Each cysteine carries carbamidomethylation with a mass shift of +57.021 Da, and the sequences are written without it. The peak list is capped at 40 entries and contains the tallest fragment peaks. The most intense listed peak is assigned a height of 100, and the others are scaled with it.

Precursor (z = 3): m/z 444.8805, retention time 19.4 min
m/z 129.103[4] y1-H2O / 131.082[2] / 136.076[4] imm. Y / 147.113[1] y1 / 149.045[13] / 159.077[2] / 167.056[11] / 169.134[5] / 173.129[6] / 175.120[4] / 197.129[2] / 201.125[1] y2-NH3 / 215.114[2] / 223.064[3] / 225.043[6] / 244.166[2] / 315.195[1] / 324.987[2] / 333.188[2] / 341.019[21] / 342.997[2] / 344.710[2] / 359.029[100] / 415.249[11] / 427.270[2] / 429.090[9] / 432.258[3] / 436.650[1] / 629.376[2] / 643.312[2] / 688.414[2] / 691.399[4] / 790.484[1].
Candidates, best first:
1) YQKEM(+15.99)AAYNAK: 0.60
2) none of these: 0.40
Measured neutral mass: 1331.620 Da

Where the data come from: This one is from Ectocarpus siliculosus. Recorded for this sample: strain: Ec32; material: histones from isolated nuclei; extract: acid-extracted histones, SDS-PAGE gel band, protease digest. Digestion was done with trypsin. Mass spectrometer: Q Exactive HF-X. Fragmentation method: HCD.